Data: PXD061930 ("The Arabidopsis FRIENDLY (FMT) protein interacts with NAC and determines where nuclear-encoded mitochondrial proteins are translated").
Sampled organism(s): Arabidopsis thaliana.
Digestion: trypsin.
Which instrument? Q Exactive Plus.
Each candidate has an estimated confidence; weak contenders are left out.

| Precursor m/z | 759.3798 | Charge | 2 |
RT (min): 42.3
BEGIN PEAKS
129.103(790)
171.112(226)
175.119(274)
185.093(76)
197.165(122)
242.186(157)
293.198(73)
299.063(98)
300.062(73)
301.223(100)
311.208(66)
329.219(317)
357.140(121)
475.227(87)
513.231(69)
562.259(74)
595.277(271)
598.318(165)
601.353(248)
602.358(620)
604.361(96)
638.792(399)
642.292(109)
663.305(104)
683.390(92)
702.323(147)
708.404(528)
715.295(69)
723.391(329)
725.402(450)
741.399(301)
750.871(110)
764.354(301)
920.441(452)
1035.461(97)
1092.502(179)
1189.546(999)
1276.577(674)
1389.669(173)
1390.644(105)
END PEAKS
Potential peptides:
1. KISPGDGVTTSGAGDR: 99%
Mods: none | Monoisotopic mass: 1516.7481 Da | Error: -2.0 ppm | Intensity explained: 53% | Backbone bonds with an ion: 11 of 15 | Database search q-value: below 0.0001 | Neutral mass: 1516.745 Da | Order not fixed by the main ion series: G7-V8, G12-D15
Explained peaks:
BEGIN PEAKS
129.103(790) = ?
171.112(226) = ?
175.119(274) = y1
185.093(76) = internal-SP
197.165(122) = ?
242.186(157) = b2
293.198(73) = ?
299.063(98) = ?
300.062(73) = ?
301.223(100) = a3
311.208(66) = b3-18
329.219(317) = b3
357.140(121) = internal-SPGD
475.227(87) = y5
513.231(69) = ?
562.259(74) = y6
595.277(271) = y13^2
598.318(165) = b6
601.353(248) = ?
602.358(620) = ?
604.361(96) = ?
638.792(399) = y14^2
642.292(109) = ?
663.305(104) = y7
683.390(92) = ?
702.323(147) = ?
708.404(528) = ?
715.295(69) = ?
723.391(329) = ?
725.402(450) = ?
741.399(301) = ?
750.871(110) = prec-17^2
764.354(301) = y8
920.441(452) = y10
1035.461(97) = y11
1092.502(179) = y12
1189.546(999) = y13
1276.577(674) = y14
1389.669(173) = y15
1390.644(105) = ?
END PEAKS